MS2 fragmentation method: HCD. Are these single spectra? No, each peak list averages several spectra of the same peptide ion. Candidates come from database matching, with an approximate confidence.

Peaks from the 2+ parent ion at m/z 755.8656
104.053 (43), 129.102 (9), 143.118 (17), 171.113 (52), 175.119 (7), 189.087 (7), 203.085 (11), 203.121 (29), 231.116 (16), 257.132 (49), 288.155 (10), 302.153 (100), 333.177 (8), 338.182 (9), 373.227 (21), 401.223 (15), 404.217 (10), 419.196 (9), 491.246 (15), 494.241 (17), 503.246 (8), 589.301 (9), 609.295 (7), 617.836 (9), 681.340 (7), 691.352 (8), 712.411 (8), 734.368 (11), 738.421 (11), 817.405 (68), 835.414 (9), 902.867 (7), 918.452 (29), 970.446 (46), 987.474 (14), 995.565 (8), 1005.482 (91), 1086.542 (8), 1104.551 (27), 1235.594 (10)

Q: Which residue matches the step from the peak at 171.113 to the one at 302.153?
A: Subtraction gives 131.040, which matches the residue mass of methionine (M) (131.040).

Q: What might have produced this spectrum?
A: VAMVSM[Carbamidomethyl]TGSVSAGEK (prob. 0.99)

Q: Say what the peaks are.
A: {"333.177": "y3", "404.217": "y4", "491.246": "y5", "734.368": "y8", "835.414": "y9", "171.113": "b2", "302.153": "b3", "401.223": "b4", "129.102": "y1-H2O", "817.405": "y9-H2O", "143.118": "a2", "373.227": "a4", "203.085": "internal-AM", "203.121": "internal-MV-CO", "231.116": "internal-MV", "104.053": "imm M"}

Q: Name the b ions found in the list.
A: b2, b3 and b4.